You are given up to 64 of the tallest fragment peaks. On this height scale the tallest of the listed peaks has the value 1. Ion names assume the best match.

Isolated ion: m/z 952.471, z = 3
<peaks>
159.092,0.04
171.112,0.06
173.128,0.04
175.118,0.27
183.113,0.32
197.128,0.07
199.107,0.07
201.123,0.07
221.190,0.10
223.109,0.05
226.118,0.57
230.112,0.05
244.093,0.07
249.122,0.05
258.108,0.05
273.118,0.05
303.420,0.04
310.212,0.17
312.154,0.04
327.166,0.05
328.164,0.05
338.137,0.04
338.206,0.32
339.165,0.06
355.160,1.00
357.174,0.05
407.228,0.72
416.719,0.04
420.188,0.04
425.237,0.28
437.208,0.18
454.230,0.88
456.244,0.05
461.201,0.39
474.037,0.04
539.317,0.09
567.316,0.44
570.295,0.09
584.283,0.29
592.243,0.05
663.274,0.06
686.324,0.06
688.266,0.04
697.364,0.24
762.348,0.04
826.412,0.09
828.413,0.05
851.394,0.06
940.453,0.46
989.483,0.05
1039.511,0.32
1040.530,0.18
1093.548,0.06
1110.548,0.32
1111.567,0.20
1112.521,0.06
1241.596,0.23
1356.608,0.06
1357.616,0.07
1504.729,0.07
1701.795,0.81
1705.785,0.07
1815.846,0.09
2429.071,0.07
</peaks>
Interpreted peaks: 175.118 is y1, 437.208 is y3, 584.283 is y4, 697.364 is y5, 826.412 is y6, 940.453 is y7, 1039.511 is y8, 1110.548 is y9, 1241.596 is y10, 1356.608 is y11, 1701.795 is y14, 851.394 is y14^2, 338.206 is b3, 425.237 is b4, 273.118 is y2-17, 420.188 is y3-17, 1093.548 is y9-17, 407.228 is b4-18, 570.295 is b5-18, 197.128 is a2, 310.212 is a3, 171.112 is internal AV, 173.128 is internal IS-28, 183.113 is internal IS-18, 199.107 is internal PT, 201.123 is internal IS, 226.118 is internal PQ, 230.112 is internal QE-28, 244.093 is internal NE, 249.122 is internal TF, 258.108 is internal QE, 339.165 is internal QEV-18, 355.160 is internal PQE, 357.174 is internal QEV, 454.230 is internal PQEV, 456.244 is internal VNEI, 461.201 is internal PTFD, 592.243 is internal PTFDM, 663.274 is internal PTFDMA, 1357.616 is y11 M+1
Proposed peptide: [Gln->pyro-Glu]-QLISYPQEVIPTFDMAVNEIFFDR
Assignment confidence: very strong
Elemental formula: C133H195N29O39S | Bond coverage: 13 of 23 | From protein: DNA replication licensing factor MCM4 (MCM4, P33991) | Species: Homo sapiens | Order not shown by the fragments: Q1-I3, Y5-I10, P11-F13, F22-D23

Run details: Organism of origin: Homo sapiens. Sample details: strain: HEK-293; material: cells; method: Q Exactive shotgun LC-MS/MS. The sample was digested using trypsin. Which fragmentation method? HCD.